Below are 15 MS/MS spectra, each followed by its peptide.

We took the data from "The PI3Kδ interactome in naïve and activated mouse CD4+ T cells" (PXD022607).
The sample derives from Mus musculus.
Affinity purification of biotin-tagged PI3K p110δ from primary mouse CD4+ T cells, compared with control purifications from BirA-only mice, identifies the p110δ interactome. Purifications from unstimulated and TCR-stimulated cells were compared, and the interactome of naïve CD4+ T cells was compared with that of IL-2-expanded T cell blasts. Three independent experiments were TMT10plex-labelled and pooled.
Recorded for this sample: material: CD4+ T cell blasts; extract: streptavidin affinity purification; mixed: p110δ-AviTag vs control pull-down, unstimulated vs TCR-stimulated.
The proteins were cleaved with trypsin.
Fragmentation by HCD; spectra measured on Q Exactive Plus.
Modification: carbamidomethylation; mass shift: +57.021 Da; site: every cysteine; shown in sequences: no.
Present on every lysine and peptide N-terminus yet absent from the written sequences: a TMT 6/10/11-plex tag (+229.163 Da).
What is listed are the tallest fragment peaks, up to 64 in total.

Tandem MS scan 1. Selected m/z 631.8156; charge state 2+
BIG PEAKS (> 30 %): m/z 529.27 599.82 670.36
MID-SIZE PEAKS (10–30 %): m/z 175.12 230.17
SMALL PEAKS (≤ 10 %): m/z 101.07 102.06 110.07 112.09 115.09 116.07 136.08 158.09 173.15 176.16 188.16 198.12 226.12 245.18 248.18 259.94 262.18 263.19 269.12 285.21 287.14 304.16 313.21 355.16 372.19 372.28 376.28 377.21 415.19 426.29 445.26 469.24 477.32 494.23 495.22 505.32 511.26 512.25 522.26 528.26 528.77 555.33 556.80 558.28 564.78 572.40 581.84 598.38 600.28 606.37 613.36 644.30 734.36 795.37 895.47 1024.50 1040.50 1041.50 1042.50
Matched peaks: immonium Q = 101.07; immonium E = 102.06; immonium R-NH3 = 112.09; y1-NH3 = 158.09; y1 = 175.12; tag ion = 230.17; y2-NH3 = 287.14; y2 = 304.16; internal PQE = 355.16; b1 = 377.21; y3-NH3 = 415.19; b2-CH4SO = 426.29; y4-H2O = 511.26; y4-NH3 = 512.25; y4 = 529.27; b3-CH4SO = 555.33; p-CH4SO^2 = 599.82; y5 = 644.30; b4-CH4SO = 670.36; b4 = 734.36; b6-CH4SO = 895.47
Matches:
1) M(ox)LEDPQER (99%)

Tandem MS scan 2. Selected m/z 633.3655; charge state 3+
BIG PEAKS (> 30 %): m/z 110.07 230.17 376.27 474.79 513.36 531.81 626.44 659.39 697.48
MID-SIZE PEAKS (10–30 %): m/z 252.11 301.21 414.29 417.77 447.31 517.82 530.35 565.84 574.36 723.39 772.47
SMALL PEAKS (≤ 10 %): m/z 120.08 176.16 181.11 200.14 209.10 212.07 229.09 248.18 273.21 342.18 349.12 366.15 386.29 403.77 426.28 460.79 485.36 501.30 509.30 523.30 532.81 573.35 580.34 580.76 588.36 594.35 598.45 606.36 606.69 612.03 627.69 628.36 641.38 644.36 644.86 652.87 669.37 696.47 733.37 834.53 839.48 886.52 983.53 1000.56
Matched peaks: immonium H = 110.07; internal AH-CO = 181.11; internal AH = 209.10; internal NN = 229.09; tag ion = 230.17; internal HN = 252.11; a1 = 273.21; b1 = 301.21; internal NNI = 342.18; internal HNN = 366.15; y1 = 376.27; a2 = 386.29; b2 = 414.29; b6^2 = 417.77; y2 = 447.31; b7^2 = 474.79; a3 = 485.36; b3 = 513.36; b8-NH3^2 = 523.30; y3-CH4SO = 530.35; b8^2 = 531.81; b9^2 = 588.36; y3 = 594.35; a4 = 598.45; p-CH4SO^3 = 612.03; b4 = 626.44; p-NH3^3 = 627.69; b10-NH3^2 = 644.36; b10-NH3^2 iso1 = 644.86; b10^2 = 652.87; y4-CH4SO = 659.39; b5 = 697.48; y4 = 723.39; y5-CH4SO = 772.47; b6 = 834.53; y6-CH4SO = 886.52; y7-CH4SO = 1000.56
Matches:
1) ALVIAHNNIEM(ox)AK (99%)

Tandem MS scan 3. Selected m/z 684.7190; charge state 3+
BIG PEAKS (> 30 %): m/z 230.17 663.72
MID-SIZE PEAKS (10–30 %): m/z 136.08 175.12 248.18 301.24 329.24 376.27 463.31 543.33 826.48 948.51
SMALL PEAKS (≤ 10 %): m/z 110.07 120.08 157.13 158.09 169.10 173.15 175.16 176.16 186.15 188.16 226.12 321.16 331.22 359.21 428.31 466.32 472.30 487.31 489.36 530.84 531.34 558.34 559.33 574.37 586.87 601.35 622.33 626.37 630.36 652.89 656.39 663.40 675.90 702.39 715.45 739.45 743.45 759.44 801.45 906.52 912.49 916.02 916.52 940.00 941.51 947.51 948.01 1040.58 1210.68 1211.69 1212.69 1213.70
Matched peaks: immonium Y = 136.08; y1-NH3 = 158.09; y1 = 175.12; tag ion = 230.17; y2-NH3 = 321.16; b3 = 487.31; b7^2 = 586.87; b4 = 601.35; y5 = 622.33; b5 = 702.39; b11^2 = 801.45
Matches:
1) GSLNTLKEEGNLYR (90%)

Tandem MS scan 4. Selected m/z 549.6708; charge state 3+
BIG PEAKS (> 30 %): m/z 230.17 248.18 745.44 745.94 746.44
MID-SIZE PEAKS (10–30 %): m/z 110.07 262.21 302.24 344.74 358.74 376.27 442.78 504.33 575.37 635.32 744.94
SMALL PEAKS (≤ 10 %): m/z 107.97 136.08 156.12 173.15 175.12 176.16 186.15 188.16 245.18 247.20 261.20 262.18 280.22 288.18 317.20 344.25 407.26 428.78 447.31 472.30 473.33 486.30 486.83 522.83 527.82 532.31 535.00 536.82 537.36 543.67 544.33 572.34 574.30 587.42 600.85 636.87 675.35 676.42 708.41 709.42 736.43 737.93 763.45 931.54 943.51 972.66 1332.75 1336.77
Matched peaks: tag ion = 230.17; b2^2 = 358.74; y1 = 376.27; b3^2 = 407.26; b4^2 = 442.78; y2 = 447.31; b5^2 = 486.30; y3 = 504.33; b6-H2O^2 = 527.82; b6^2 = 536.82; p-H2O^3 = 543.67; b7^2 = 572.34; y4 = 575.37; b1 = 587.42; b8^2 = 600.85; y5 = 676.42; y6-H2O = 745.44; y6 = 763.45; y8 = 931.54
Matches:
1) KEPASTAGAK (99%)

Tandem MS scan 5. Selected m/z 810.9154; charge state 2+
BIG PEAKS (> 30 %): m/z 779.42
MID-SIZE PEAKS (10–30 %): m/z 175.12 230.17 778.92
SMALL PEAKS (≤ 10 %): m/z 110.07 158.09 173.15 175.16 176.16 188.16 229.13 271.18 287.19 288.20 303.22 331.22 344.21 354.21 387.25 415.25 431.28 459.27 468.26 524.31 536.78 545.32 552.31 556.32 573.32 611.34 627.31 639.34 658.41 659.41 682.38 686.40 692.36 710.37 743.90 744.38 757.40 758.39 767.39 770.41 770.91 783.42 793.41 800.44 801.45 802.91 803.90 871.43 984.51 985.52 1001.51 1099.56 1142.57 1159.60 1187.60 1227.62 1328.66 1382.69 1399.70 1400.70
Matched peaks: y1-NH3 = 158.09; y1 = 175.12; tag ion = 230.17; y2-NH3 = 271.18; y2 = 288.20; a1 = 303.22; b1 = 331.22; a2 = 431.28; b2 = 459.27; a3 = 545.32; y5-CH4SO = 556.32; b3 = 573.32; a4 = 658.41; b4 = 686.40; p-CH4SO^2 = 778.92; b5 = 800.44; y8-CH4SO = 871.43; b7 = 1001.51
Matches:
1) TQNINSNANM(ox)LR (99%)

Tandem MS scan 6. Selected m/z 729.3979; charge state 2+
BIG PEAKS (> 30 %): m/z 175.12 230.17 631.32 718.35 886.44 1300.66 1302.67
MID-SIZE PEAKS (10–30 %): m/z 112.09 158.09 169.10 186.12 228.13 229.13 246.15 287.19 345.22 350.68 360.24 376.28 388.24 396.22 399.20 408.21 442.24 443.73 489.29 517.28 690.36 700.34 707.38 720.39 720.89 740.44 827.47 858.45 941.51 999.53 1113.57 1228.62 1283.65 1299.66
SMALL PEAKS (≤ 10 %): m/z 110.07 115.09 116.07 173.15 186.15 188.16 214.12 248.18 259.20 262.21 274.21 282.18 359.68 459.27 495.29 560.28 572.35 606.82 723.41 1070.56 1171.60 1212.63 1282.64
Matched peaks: immonium R-NH3 = 112.09; y1-NH3 = 158.09; internal PA = 169.10; y1 = 175.12; internal NV-CO = 186.12; internal NV = 214.12; internal LN = 228.13; y2-NH3 = 229.13; tag ion = 230.17; y2 = 246.15; a1 = 259.20; internal PAL = 282.18; b1 = 287.19; y3 = 345.22; a2 = 360.24; b2 = 388.24; internal PALN = 396.22; y4-NH3 = 442.24; y4 = 459.27; a3 = 489.29; internal PALNV = 495.29; b3 = 517.28; y5 = 572.35; b4 = 631.32; a5 = 690.36; b5-H2O = 700.34; b5 = 718.35; p-H2O^2 = 720.39; p-NH3^2 = 720.89; y7-NH3 = 723.41; y7 = 740.44; y8 = 827.47; a7 = 858.45; b7 = 886.44; y9 = 941.51; b8 = 999.53; y10 = 1070.56; b9 = 1113.57; y11 = 1171.60; b10 = 1212.63
Matches:
1) GTENSPALNVAR (99%)

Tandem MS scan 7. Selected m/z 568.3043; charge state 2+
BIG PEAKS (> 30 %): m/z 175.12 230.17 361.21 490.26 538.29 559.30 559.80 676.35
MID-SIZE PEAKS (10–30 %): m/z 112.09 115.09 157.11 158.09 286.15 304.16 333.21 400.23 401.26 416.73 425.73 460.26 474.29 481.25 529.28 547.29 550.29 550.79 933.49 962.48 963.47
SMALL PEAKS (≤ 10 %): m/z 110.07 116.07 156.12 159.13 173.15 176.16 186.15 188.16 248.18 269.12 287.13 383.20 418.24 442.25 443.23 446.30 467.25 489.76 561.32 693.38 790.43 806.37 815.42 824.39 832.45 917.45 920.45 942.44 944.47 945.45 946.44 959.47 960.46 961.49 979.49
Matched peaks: immonium R-NH3 = 112.09; y1-H2O = 157.11; y1-NH3 = 158.09; y1 = 175.12; tag ion = 230.17; y2-H2O = 286.15; y2-NH3 = 287.13; y2 = 304.16; a1 = 333.21; b1 = 361.21; b5^2 = 416.73; y3-H2O = 442.25; y3-NH3 = 443.23; a2 = 446.30; y3 = 460.26; b2 = 474.29; b6^2 = 481.25; p-H2O^2 = 559.30; p-NH3^2 = 559.80; b3 = 561.32; b4 = 676.35; b5-NH3 = 815.42; b5 = 832.45; a6 = 933.49; b6-NH3 = 944.47; b6 = 961.49
Matches:
1) MLSDRER (95%)

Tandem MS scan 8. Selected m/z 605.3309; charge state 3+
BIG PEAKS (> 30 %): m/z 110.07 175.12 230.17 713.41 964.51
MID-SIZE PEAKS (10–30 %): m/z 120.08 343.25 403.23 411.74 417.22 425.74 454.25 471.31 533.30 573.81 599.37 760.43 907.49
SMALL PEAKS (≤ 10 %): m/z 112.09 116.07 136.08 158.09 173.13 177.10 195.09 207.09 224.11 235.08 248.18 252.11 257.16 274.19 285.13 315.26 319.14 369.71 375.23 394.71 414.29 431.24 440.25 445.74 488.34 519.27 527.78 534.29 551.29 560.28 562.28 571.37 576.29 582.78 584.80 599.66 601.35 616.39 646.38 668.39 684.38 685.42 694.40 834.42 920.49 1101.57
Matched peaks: immonium H = 110.07; immonium R-NH3 = 112.09; immonium F = 120.08; y1-NH3 = 158.09; y1 = 175.12; internal HG = 195.09; internal NH-CO = 224.11; tag ion = 230.17; internal NH = 252.11; y2-NH3 = 257.16; y2 = 274.19; a1 = 315.26; internal GFN = 319.14; b1 = 343.25; y3 = 375.23; b2 = 414.29; b6-NH3^2 = 417.22; b6^2 = 425.74; b7-NH3^2 = 445.74; b7^2 = 454.25; b3 = 471.31; b8-NH3^2 = 519.27; b8^2 = 527.78; y5 = 533.30; y10^2 = 551.29; a4 = 571.37; b9-NH3^2 = 576.29; b9^2 = 584.80; b4 = 599.37; p-NH3^3 = 599.66; y6 = 646.38; a5 = 685.42; b5 = 713.41; y7 = 760.43; b7 = 907.49; y9 = 964.51; y10 = 1101.57
Matches:
1) LAGQNHGFNLGTTVR (99%)

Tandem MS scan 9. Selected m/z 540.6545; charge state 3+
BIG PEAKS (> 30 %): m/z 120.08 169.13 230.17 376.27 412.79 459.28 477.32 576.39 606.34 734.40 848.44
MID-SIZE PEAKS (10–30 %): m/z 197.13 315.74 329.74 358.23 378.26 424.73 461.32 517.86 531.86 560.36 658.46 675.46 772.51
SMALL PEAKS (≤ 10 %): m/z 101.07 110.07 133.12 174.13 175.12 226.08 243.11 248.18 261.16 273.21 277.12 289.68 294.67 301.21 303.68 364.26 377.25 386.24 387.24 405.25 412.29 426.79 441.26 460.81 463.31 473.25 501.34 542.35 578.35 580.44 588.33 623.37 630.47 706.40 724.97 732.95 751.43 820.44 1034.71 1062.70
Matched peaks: immonium Q = 101.07; immonium F = 120.08; internal PV-CO = 169.13; internal PV = 197.13; tag ion = 230.17; internal QN = 243.11; b1 = 358.23; y1 = 376.27; b2-H2O = 441.26; b2 = 459.28; y2 = 477.32; y3 = 576.39; a3 = 578.35; b3-H2O = 588.33; b3 = 606.34; y4 = 675.46; a4 = 706.40; b4 = 734.40; y5 = 772.51; a5 = 820.44; b5 = 848.44
Matches:
1) QTFQNPVVTK (99%)

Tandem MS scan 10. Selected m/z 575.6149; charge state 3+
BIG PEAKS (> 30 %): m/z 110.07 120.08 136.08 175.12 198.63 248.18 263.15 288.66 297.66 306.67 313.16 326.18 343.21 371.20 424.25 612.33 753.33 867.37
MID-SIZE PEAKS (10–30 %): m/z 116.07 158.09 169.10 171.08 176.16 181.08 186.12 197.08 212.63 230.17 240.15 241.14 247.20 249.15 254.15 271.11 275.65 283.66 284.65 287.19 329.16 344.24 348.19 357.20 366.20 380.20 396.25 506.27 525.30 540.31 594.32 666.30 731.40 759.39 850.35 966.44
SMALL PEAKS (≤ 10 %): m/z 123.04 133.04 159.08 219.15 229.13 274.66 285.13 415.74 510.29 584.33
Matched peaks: immonium H = 110.07; immonium F = 120.08; immonium C(cam) = 133.04; immonium Y = 136.08; y1-NH3 = 158.09; internal PA = 169.10; y1 = 175.12; b2^2 = 212.63; y2-NH3 = 229.13; tag ion = 230.17; b3-H2O^2 = 254.15; b3^2 = 263.15; b1 = 287.19; b4-H2O^2 = 297.66; b4^2 = 306.67; y3-NH3 = 326.18; y3 = 343.21; b5-H2O^2 = 371.20; b5^2 = 380.20; a2 = 396.25; b2 = 424.25; y4 = 506.27; b3 = 525.30; a4 = 584.33; b4-H2O = 594.32; b4 = 612.33; y5 = 666.30; a5 = 731.40; y6 = 753.33; b5 = 759.39; y7-NH3 = 850.35; y7 = 867.37; y8 = 966.44
Matches:
1) GHTSFVNSCYPAR (99%)

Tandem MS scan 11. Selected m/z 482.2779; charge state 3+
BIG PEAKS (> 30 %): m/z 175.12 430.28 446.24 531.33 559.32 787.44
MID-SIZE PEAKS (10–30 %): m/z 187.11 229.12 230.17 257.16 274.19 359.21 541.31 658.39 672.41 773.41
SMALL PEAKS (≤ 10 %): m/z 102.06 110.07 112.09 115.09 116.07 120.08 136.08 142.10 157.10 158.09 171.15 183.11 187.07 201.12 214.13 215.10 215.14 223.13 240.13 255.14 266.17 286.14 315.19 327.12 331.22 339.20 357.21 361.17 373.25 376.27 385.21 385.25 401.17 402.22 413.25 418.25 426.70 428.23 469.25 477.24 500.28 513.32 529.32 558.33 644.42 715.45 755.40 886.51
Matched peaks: immonium E = 102.06; immonium R-NH3 = 112.09; internal GV = 157.10; y1-NH3 = 158.09; y1 = 175.12; internal SI-H2O = 183.11; internal EG = 187.07; internal DV-CO = 187.11; internal SI = 201.12; internal DV = 215.10; internal ID = 229.12; tag ion = 230.17; y2-NH3 = 257.16; y2 = 274.19; internal VEG = 286.14; a1 = 331.22; b1 = 359.21; y3 = 373.25; internal VEGV = 385.21; internal DVEG = 401.17; y4-NH3 = 413.25; a2 = 418.25; b2-H2O = 428.23; y4 = 430.28; b2 = 446.24; a3 = 531.33; b3-H2O = 541.31; b3 = 559.32; a4 = 644.42; y6 = 658.39; b4 = 672.41; y7-H2O = 755.40; y7 = 773.41; b5 = 787.44; b6 = 886.51
Matches:
1) ESIIDVEGVVR (99%)

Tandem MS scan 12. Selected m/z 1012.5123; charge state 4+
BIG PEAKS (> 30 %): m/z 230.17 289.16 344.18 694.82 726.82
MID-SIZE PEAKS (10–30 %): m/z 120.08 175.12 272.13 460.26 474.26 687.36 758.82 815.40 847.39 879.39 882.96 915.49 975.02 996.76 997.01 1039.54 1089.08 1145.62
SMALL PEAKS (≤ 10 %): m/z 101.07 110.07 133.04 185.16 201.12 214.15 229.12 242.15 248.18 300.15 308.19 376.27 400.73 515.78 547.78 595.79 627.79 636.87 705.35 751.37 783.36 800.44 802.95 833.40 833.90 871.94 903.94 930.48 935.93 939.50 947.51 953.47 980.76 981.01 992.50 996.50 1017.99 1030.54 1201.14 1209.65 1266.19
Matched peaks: immonium Q = 101.07; immonium F = 120.08; immonium C(cam) = 133.04; y1 = 175.12; internal IS = 201.12; internal IQ-CO = 214.15; internal DL = 229.12; tag ion = 230.17; internal IQ = 242.15; y2-NH3 = 272.13; y2 = 289.16; internal VEA = 300.15; b4^2 = 344.18; b5^2 = 400.73; b6^2 = 474.26; b7^2 = 547.78; b8^2 = 627.79; y9^2 = 636.87; b4 = 687.36; y6 = 705.35; b10^2 = 758.82; b5 = 800.44; y12^2 = 802.95; b12^2 = 879.39; y13^2 = 882.96; y8 = 915.49; b6-NH3 = 930.48; b13^2 = 935.93; y14^2 = 939.50; b6 = 947.51; y15^2 = 975.02; p-CH4SO^4 = 996.50; p-CH4SO^4 iso1 = 996.76; p-CH4SO^4 iso2 = 997.01; y16-H2O^2 = 1030.54; y16^2 = 1039.54; y17^2 = 1089.08; y18^2 = 1145.62; y19-NH3^2 = 1201.14; y19^2 = 1209.65; y20^2 = 1266.19
Matches:
1) RGEDLFM(ox)CM(ox)DIQLVEALCGFQKPISTLDNR (99%)

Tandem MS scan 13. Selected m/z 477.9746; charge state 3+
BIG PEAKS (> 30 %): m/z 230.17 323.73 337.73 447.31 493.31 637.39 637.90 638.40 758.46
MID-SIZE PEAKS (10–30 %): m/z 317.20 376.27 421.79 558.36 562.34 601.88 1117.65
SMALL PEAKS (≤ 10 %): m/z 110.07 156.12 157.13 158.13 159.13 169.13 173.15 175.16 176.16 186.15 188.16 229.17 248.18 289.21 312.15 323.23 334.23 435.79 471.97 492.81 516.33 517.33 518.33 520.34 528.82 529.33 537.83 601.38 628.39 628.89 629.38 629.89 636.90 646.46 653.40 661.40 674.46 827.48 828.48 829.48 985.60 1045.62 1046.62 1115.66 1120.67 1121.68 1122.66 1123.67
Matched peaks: tag ion = 230.17; a1 = 289.21; internal PVD = 312.15; b1 = 317.20; b2^2 = 337.73; y1 = 376.27; b4^2 = 435.79; y2 = 447.31; p-H2O^3 = 471.97; b5^2 = 493.31; b6^2 = 528.82; b6^2 iso1 = 529.33; y6^2 = 558.36; y3 = 562.34; a2 = 646.46; y4 = 661.40; b2 = 674.46; y5 = 758.46; b5 = 985.60
Matches:
1) SKPVDAK (99%)

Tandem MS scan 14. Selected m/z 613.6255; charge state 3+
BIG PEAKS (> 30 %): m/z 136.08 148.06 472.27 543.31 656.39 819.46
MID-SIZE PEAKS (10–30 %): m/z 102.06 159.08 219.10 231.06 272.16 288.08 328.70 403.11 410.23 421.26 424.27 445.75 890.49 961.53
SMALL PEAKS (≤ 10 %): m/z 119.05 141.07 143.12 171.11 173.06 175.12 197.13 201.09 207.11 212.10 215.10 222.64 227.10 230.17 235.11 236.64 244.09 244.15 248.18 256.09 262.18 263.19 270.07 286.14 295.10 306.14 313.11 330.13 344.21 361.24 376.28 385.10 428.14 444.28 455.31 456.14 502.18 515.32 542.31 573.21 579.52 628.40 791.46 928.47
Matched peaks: immonium E = 102.06; immonium Y = 136.08; internal AS-H2O = 141.07; internal AV-CO = 143.12; y1 = 148.06; internal AS = 159.08; internal AV = 171.11; internal DG = 173.06; y2-H2O = 201.09; internal YA-CO = 207.11; internal VD = 215.10; y2 = 219.10; tag ion = 230.17; internal DD = 231.06; internal YA = 235.11; internal GDA = 244.09; internal AVD = 286.14; internal DDG = 288.08; internal YAA = 306.14; internal VDD = 330.13; b1 = 344.21; internal DDGD = 403.11; a2 = 444.28; b2 = 472.27; a3 = 515.32; b3 = 543.31; a4 = 628.40; b4 = 656.39; a5 = 791.46; b5 = 819.46; b6 = 890.49; b7 = 961.53
Matches:
1) NQAIYAAVDDGDASAE (99%)

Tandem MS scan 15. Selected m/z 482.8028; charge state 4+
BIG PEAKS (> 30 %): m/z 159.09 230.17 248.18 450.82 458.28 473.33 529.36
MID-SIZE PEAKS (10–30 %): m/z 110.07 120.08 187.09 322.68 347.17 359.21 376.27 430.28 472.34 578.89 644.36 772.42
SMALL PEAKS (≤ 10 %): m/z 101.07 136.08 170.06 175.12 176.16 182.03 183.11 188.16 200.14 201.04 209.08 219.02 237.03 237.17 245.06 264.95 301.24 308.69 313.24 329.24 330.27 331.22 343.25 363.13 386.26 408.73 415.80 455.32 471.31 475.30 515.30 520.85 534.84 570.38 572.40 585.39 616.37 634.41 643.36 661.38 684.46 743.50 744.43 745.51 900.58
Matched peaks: immonium Q = 101.07; immonium W = 159.09; tag ion = 230.17; y2^2 = 237.17; a1 = 331.22; b1 = 359.21; y1 = 376.27; y3^2 = 415.80; a2 = 430.28; y2-H2O = 455.32; b2 = 458.28; y4^2 = 472.34; y2 = 473.33; y5-NH3^2 = 520.85; y5^2 = 529.36; y6-NH3^2 = 570.38; y6^2 = 578.89; internal NLK = 585.39; a3 = 616.37; y7-NH3^2 = 634.41; b3 = 644.36; internal VNLK = 684.46; b4 = 772.42
Matches:
1) EVWQVNLKPK (99%)